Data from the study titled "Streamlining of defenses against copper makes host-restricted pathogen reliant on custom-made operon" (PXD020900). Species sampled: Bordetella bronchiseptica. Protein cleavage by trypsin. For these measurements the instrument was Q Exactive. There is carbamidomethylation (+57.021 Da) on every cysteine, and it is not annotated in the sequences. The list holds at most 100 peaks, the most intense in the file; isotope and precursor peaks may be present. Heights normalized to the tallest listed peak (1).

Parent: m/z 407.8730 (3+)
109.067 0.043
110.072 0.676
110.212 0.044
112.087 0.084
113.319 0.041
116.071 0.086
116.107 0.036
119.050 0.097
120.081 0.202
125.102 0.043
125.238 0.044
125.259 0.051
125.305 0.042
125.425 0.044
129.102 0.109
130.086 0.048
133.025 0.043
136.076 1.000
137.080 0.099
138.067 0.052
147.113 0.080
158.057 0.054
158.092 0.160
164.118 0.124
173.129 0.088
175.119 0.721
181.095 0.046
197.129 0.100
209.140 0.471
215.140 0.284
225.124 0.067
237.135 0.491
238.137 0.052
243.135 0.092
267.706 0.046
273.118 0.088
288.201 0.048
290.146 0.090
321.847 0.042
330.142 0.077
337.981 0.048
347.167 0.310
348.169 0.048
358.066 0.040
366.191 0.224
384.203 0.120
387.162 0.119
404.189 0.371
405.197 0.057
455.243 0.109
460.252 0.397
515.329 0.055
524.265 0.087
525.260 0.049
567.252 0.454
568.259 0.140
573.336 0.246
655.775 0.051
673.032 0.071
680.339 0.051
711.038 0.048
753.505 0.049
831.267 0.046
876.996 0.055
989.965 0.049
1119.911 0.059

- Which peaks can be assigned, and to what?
    175.119 y1+ +R
  290.146 y2+ +D
  404.189 y3+ +N
  567.252 y4+ +Y
  680.339 y5+ +L
  237.135 b2+ +HV
  384.203 b3+ +F
  455.243 b4+ +A
  158.092 y1-NH3+
  273.118 y2-NH3+
  387.162 y3-NH3+
  366.191 b3-H2O+
  524.265 b5-H2O+
  209.140 a2+
  110.072 imm. H
  112.087 imm. R-NH3
  120.081 imm. F
  136.076 imm. Y
  137.080 imm. Y isotope
  238.137 b2+ isotope
  568.259 y4+ isotope

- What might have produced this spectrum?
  {"HVFASLYNDR": "secure, 99%"}

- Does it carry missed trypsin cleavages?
  Zero.

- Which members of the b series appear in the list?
  b2, b3 and b4.

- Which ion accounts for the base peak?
  m/z 136.076 is imm. Y: the immonium ion of tyrosine.